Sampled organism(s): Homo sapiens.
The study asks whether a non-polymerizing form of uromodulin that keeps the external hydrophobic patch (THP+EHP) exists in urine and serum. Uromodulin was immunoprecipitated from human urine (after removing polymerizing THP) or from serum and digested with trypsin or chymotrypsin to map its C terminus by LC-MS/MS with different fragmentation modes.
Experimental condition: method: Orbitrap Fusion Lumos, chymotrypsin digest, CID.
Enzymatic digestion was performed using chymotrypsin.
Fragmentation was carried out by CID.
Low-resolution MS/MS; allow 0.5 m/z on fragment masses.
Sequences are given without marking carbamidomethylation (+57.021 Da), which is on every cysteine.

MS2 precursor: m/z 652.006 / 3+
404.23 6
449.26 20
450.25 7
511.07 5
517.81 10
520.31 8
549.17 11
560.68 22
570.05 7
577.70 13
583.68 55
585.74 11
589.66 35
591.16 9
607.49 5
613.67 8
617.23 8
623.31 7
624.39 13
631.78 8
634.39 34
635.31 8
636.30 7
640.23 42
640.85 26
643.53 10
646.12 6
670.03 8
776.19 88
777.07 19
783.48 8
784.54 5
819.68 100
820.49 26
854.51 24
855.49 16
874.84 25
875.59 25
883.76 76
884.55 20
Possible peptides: {"STQSPDLEPILRHGIQY": "probable, 90%"}
PTMs: none
Theoretical neutral mass: 1952.9956 Da
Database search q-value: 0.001
Protein: Kininogen-1 (KNG1, P01042)
Organism: Homo sapiens
Precursor neutral mass: 1952.996 Da
Residues the ladder does not order: S1-T2, P5-L7, E8-L11, H13-Y17
Identified fragments:
404.23 6 b4
449.26 20 ?
450.25 7 ?
511.07 5 ?
517.81 10 y13+++
520.31 8 ?
549.17 11 y9++ or b15+++
560.68 22 ?
570.05 7 ?
577.70 13 ?
583.68 55 ?
585.74 11 ?
589.66 35 y15+++
591.16 9 b11++
607.49 5 ?
613.67 8 y10++
617.23 8 y5
623.31 7 ?
624.39 13 ?
631.78 8 ?
634.39 34 ?
635.31 8 ?
636.30 7 ?
640.23 42 ?
640.85 26 ?
643.53 10 ?
646.12 6 precursor-H2O+++
670.03 8 ?
776.19 88 y13++
777.07 19 ?
783.48 8 ?
784.54 5 ?
819.68 100 y14++
820.49 26 ?
854.51 24 ?
855.49 16 ?
874.84 25 ?
875.59 25 ?
883.76 76 y15++
884.55 20 ?